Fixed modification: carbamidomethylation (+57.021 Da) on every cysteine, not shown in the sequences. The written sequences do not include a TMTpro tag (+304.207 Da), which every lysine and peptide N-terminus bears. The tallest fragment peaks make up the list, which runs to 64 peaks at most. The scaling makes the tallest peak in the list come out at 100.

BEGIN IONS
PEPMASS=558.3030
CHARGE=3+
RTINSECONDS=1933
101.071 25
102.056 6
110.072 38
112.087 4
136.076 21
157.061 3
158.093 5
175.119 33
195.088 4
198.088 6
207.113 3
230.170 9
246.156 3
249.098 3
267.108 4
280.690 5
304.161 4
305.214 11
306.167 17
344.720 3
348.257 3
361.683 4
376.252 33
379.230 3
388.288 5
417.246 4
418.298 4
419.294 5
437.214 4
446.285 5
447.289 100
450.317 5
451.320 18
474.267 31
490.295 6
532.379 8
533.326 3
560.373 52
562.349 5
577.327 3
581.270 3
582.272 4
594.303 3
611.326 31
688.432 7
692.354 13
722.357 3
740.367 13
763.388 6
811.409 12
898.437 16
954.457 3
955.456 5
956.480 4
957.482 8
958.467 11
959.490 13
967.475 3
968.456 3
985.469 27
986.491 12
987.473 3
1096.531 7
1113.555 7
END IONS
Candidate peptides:
1. AAIQSSAEHGIER, probability 99%
Theoretical neutral mass: 1671.8865 Da
Error: +0.4 ppm
Share of listed intensity explained: 70%
Bonds covered: 12 of 12
Protein's organism: Arabidopsis thaliana
Observed mass: 1671.887 Da
Stretches of unproven order: none
Fragment ions:
- 175.119: y1
- 304.161: y2
- 417.246: y3
- 474.267: y4
- 611.326: y5
- 306.167: y5 2+
- 740.367: y6
- 811.409: y7
- 898.437: y8
- 985.469: y9
- 376.252: b1
- 447.289: b2
- 560.373: b3
- 688.432: b4
- 158.093: y1-NH3
- 594.303: y5-NH3
- 722.357: y6-H2O
- 361.683: y6-H2O 2+
- 348.257: a1
- 419.294: a2
- 532.379: a3
- 195.088: internal HG
- 249.098: internal EH-H2O
- 267.108: internal EH
- 437.214: internal EHGI
- 101.071: Imm-Q
- 102.056: Imm-E
- 110.072: Imm-H
- 112.087: Imm-R-NH3
- 305.214: cleaved tag

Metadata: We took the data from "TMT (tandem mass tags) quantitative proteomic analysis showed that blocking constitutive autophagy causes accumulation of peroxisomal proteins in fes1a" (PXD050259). This sample is of Arabidopsis thaliana origin. Recorded for this sample: material: seedlings; medium: MS solid medium. Digest: trypsin. Data were collected with HCD fragmentation on Q Exactive HF.